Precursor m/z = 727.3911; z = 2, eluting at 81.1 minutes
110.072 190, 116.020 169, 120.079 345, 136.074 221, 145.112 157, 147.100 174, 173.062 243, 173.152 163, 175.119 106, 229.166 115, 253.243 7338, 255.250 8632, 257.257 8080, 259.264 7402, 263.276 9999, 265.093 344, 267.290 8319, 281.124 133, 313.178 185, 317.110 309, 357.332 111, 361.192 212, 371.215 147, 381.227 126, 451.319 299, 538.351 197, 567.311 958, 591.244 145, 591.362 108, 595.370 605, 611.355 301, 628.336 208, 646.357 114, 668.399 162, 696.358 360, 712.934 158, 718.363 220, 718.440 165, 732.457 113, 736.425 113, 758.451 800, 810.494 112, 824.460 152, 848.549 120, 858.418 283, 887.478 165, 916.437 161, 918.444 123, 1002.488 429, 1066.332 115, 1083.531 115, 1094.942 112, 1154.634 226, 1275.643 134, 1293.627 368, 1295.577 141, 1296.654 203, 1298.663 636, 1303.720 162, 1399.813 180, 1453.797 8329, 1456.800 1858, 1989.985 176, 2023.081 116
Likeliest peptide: [+304.2071]-FDEYGSK[+304.2071]
Match confidence: 0.90
PTMs: a TMTpro tag on the N-terminus and a TMTpro tag on K7
Chemical formula: C54[13C]14H102N10[15N]4O20
Theoretical neutral mass: 1452.7746 Da
Precursor error: -4.8 ppm
Share of listed intensity explained: 6%
Bond coverage: 6 of 6
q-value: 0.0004
Protein match: Endoplasmin (Hsp90b1, G3HQM6)
Location: 398-404
Species: Cricetulus griseus
Specificity: one end was not made by the enzyme
Fragment ions: 120.08 F immonium, 136.07 Y immonium, 371.22 y4-NH3++, 451.32 y1+, 538.35 y2+, 567.31 b2+, 595.37 y3+, 696.36 b3+, 758.45 y4+, 887.48 y5+, 916.44 b5+, 1002.49 y6+

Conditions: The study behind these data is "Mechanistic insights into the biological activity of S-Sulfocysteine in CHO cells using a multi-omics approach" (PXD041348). Species: Cricetulus griseus. The sample: run type: fraction series; strain: CHO-K1 GS; material: cells; extract: tryptic peptides, high pH reversed-phase fraction; fraction: fraction 3. Proteolysis was carried out with trypsin. Mass spectrometer: timsTOF Pro.